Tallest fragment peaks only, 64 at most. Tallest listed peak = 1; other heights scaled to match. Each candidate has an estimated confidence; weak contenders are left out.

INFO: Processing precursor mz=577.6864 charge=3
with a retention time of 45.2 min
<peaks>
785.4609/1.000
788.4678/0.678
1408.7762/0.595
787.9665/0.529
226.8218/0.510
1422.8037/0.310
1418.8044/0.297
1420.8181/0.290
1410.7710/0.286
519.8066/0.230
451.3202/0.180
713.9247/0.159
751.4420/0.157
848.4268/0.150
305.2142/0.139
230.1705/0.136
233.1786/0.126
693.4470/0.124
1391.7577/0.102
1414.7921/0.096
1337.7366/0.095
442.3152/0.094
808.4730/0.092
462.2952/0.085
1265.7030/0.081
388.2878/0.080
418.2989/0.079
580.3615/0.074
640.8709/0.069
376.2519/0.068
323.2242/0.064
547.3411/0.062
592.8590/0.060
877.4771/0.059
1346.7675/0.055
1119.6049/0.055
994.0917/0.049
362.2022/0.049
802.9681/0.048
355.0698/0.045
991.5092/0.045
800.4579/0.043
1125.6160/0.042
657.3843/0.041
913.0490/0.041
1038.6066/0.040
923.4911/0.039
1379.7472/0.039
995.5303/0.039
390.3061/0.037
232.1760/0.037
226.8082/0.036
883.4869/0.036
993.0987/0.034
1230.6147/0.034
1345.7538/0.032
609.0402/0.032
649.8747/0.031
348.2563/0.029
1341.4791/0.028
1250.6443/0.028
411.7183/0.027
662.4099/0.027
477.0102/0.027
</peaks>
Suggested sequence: (+304.21)-AK(+304.21)DDIEK(+304.21)
Confidence: 0.70
Other possibilities: (+304.21)-AK(+304.21)DDLEK(+304.21) 0.20
Measured neutral mass: 1730.037 Da
Explained peaks (best match):
451.3202  y(1)
580.3615  y(2)
693.4470  y(3)
808.4730  y(4)
376.2519  b(1)
462.2952  b(3)(2+)
1038.6066  b(4)
519.8066  b(4)(2+)
640.8709  b(6)(2+)
348.2563  a(1)
305.2142  intact tag

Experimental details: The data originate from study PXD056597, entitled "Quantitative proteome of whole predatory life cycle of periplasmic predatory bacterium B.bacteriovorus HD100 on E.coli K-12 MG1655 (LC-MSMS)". Taxonomy: Bdellovibrio bacteriovorus HD100. Sample conditions: strain: HD100 and K-12 MG1655; material: cell pellet; genotype: wild type; medium: Ca/HEPES buffer. enzyme=trypsin. Acquisition was done on Orbitrap Fusion Lumos.